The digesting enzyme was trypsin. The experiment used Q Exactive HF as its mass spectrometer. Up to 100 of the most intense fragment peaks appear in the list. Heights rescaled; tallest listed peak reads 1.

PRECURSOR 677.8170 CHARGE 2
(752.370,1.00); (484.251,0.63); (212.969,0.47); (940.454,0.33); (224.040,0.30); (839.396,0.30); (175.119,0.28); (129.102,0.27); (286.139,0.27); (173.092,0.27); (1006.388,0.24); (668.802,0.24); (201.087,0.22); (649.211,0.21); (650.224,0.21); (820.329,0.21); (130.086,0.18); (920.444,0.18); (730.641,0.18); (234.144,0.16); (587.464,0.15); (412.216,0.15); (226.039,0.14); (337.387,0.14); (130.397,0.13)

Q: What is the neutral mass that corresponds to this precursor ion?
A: 1353.619 Da, the result of (m/z minus 1.00728) times 2.

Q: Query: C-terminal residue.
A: R (arginine).

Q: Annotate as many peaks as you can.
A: y1 at 175.12 | b3 at 286.14 | y4 at 484.25 | p-H2O^2 at 668.80 | y7 at 752.37 | y8 at 839.40 | y9 at 940.45

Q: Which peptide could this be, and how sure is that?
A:
1) ADVETSPGNPPDR	0.99